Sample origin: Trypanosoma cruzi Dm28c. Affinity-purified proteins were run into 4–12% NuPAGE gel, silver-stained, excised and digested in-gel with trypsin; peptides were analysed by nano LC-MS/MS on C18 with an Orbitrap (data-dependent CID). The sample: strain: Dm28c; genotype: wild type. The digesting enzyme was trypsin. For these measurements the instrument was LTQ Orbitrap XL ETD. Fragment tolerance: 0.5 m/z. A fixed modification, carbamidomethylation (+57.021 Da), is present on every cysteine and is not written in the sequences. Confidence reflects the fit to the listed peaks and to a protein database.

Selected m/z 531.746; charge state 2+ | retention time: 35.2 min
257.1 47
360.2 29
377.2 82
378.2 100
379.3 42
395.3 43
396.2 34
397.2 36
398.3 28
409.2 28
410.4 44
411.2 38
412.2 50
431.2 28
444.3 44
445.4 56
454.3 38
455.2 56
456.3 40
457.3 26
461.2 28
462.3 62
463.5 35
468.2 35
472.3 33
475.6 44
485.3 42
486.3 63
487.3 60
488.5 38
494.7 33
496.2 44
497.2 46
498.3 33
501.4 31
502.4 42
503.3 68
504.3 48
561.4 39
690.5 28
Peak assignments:
y3	462.3
y4	561.4
y5	690.5
b5	502.4
Best hit: ADADEVWTR
Match confidence: almost certain
Modified residues: none | Monoisotopic mass: 1061.4778 Da | Matched intensity: 10% | Bonds covered: 3 of 8 | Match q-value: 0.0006